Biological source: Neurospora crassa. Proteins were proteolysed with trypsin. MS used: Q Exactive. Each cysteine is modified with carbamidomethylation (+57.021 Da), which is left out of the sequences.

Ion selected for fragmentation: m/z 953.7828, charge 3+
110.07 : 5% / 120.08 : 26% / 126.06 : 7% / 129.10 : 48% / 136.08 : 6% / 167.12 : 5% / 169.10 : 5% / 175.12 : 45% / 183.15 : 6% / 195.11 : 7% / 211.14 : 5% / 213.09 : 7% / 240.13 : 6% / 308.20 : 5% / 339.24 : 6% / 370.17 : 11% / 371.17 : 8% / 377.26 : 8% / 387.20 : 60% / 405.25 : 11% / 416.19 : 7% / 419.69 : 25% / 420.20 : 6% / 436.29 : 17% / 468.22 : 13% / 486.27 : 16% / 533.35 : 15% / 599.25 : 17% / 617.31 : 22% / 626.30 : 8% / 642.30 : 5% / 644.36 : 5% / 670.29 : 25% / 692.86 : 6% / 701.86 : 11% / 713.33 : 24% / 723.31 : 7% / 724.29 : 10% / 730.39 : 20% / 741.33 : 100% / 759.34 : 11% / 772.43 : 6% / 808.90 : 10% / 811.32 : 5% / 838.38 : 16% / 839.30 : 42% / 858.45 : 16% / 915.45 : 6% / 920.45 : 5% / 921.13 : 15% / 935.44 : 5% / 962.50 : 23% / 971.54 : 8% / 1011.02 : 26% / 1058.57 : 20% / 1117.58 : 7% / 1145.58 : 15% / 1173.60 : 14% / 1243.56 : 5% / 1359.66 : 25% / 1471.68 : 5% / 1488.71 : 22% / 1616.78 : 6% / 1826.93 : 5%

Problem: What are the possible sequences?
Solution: DSGRGGS(+79.97)AAPPPLKEGEDSLQIMVPDR
Conf.: 95%
Lower-ranked matches: DS(+79.97)GRGGSAAPPPLKEGEDSLQIMVPDR (5%)
Positional isomers that this scan does not fully resolve.

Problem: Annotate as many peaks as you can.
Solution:
- y1, 175.12
- y3, 387.20
- y4, 486.27
- y5, 617.31
- y6, 730.39
- y7, 858.45
- y8, 971.54
- y9, 1058.57
- y10, 1173.60
- y12, 1359.66
- y13, 1488.71
- y14++, 808.90
- y16, 1826.93
- y17++, 962.50
- y18++, 1011.02
- b4, 416.19
- b9, 839.30
- b13, 1243.56
- y3-NH3, 370.17
- y13-NH3, 1471.68
- b7-H3PO4, 599.25
- b8-H3PO4, 670.29
- b9-H3PO4, 741.33
- b9-H3PO4++, 371.17
- b10-H3PO4, 838.38
- b10-H3PO4++, 419.69
- b11-H3PO4, 935.44
- b11-H3PO4++, 468.22
- b13-H3PO4, 1145.58
- b15-H3PO4++, 701.86
- a9, 811.32
- precursor-H3PO4+++, 921.13
- internal PP-CO, 167.12
- internal AP, 169.10
- internal PL-CO, 183.15
- internal PP, 195.11
- internal PL, 211.14
- internal PD, 213.09
- internal AAP, 240.13
- internal PPL, 308.20
- internal PLK, 339.24
- internal PPPL, 405.25
- internal PPLK, 436.29
- internal PPPLK, 533.35

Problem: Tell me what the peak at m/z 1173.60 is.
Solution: m/z 1173.60 is due to y10, that is, the last 10 residues (DSLQIMVPDR), charge 1+.